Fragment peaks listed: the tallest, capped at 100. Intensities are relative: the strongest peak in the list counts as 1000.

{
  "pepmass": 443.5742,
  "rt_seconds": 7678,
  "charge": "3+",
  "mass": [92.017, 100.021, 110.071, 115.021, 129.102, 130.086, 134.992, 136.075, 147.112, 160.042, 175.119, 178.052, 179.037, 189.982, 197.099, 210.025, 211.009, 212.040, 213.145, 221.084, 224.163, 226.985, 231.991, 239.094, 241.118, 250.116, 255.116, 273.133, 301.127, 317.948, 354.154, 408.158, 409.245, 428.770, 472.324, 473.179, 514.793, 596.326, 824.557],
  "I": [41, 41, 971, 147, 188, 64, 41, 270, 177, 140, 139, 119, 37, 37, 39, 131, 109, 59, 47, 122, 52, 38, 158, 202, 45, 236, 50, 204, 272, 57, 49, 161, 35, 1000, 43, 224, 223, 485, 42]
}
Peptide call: HYGDLRDIIAR - 0.99
Monoisotopic mass: 1327.6997 Da | Precursor error: +0.8 ppm | Explained intensity: 59% | Bond coverage: 5 of 10 | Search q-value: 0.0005 | Source protein: Cysteine synthase B (PA0399, Q9I6A1) | Residues: 328-338 | Taxon: Pseudomonas aeruginosa | Neutral mass: 1327.701 Da | Residues the ladder does not order: G3-D4, L5-D7, I8-A10
Ions assigned:
  110.071 H immonium
  136.075 Y immonium
  175.119 y1
  273.133 a2
  301.127 b2
  428.770 y7^2+
  472.324 y4
  473.179 b4
  514.793 y9^2+
  596.326 y10^2+

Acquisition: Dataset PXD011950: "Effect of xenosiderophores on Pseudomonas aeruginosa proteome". Organism(s): Pseudomonas aeruginosa PAO1. Recorded for this sample: strain: PAO1; material: cell lysate; medium: iron-starvation medium. Protease for the digest: trypsin. Instrument = Q Exactive.